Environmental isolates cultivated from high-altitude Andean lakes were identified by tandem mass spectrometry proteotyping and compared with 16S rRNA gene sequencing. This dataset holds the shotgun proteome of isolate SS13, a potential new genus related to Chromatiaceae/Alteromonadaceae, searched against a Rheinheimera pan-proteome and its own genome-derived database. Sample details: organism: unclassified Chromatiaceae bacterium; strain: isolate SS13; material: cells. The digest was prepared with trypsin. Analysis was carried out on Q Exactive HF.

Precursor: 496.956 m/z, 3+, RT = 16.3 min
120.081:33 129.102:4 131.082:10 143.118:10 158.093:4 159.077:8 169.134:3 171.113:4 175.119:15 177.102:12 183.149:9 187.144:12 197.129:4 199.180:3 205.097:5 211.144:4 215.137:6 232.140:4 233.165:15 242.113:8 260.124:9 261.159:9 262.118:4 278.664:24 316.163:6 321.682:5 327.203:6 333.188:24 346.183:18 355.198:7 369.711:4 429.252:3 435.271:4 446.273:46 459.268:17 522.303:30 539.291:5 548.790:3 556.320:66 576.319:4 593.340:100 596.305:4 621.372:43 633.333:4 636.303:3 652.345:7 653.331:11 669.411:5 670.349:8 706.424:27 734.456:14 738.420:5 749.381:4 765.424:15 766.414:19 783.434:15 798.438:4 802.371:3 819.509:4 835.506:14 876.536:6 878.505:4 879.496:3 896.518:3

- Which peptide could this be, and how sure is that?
  QKENIGLIFLTGR (confidence 99%)

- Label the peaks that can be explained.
  175.12 = y1, 232.14 = y2, 333.19 = y3, 446.27 = y4, 593.34 = y5, 706.42 = y6, 819.51 = y7, 876.54 = y8, 670.35 = b6, 783.43 = b7, 896.52 = b8, 158.09 = y1-NH3, 316.16 = y3-NH3, 576.32 = y5-NH3, 120.08 = b2-H2O 2+, 242.11 = b4-NH3 2+, 596.31 = b5-NH3, 652.35 = b6-H2O, 653.33 = b6-NH3, 765.42 = b7-H2O, 766.41 = b7-NH3, 878.51 = b8-H2O, 879.50 = b8-NH3, 131.08 = int(TG-CO), 143.12 = int(IG-CO), 159.08 = int(TG), 171.11 = int(IG), 233.17 = int(IF-CO), 261.16 = int(IF)

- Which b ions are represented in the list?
  b6, b7 and b8.

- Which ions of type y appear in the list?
  y1, y2, y3, y4, y5, y6, y7 and y8.

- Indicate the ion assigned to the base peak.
  The ion at m/z 593.340 is y5, corresponding to the last 5 residues (FLTGR), charge 1+.

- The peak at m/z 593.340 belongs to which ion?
  The annotation at m/z 593.340 is y5, which stands for the last 5 residues (FLTGR), charge 1+.